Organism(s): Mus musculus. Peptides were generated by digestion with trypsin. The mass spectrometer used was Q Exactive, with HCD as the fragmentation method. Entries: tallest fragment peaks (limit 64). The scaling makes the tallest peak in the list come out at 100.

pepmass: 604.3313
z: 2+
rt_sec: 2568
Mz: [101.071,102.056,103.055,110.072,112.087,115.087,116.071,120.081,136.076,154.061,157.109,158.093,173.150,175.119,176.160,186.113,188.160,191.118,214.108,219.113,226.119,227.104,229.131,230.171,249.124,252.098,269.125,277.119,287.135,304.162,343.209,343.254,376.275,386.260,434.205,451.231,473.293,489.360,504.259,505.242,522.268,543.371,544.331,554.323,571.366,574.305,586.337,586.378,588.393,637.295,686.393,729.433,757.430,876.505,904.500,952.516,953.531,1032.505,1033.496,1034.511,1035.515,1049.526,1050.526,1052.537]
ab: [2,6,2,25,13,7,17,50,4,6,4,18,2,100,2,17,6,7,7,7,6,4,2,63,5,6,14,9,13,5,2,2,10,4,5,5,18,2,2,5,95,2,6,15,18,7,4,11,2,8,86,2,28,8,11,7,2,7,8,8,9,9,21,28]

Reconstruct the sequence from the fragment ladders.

The precursor's neutral mass is 1206.648 Da, given m/z 604.3313 and charge 2+.

Take water plus a proton (19.018) as the start and read the y series from the C-terminus:
y1 175.119: +156.101 = R
y2 304.162: +129.043 = E
y3 451.231: +147.069 = F
y4 522.268: +71.037 = A
y5 637.295: +115.027 = D
Gap from the last y ion to MH+: 570.36 = an unassigned stretch

Series: b; read from: N-terminus; start: a proton (1.007):
b1 343.254: +342.247 = L/I with the terminal +229.16
b? 571.366: +228.112 = perhaps D + L/I, or E + V, or M + P (order unknown)
b? 686.393: +115.027 = D
b? 757.430: +71.037 = A
b? 904.500: +147.070 = F
MH+ less water exceeds the last b ion by 285.14, corresponding to perhaps E + R, or V + W (order unknown)

These singly charged ions give only part of the sequence: [TMT6plex]-L[228.112]DAFER. L is written for L/I.

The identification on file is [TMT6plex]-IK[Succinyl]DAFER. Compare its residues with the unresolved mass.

The gap of 228.112 is K[Succinyl], calculated 228.111.
Whole peptide: calculated 1206.645 Da, measured 1206.648.

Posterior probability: 0.90
Fragment assignments:
ion	m/z
y(1)	175.119
y(2)	304.162
y(3)	451.231
y(4)	522.268
y(5)	637.295
b(1)	343.254
b(2)	571.366
b(3)	686.393
b(4)	757.430
b(5)	904.500
y(1)-H2O	157.109
y(1)-NH3	158.093
y(2)-NH3	287.135
y(3)-NH3	434.205
y(4)-H2O	504.259
y(4)-NH3	505.242
a(2)	543.371
a(4)	729.433
a(5)	876.505
internal AF-CO	191.118
internal AF	219.113
internal FE-CO	249.124
internal FE	277.119
immonium E	102.056
immonium R-NH3	112.087
immonium F	120.081
whole tag	230.171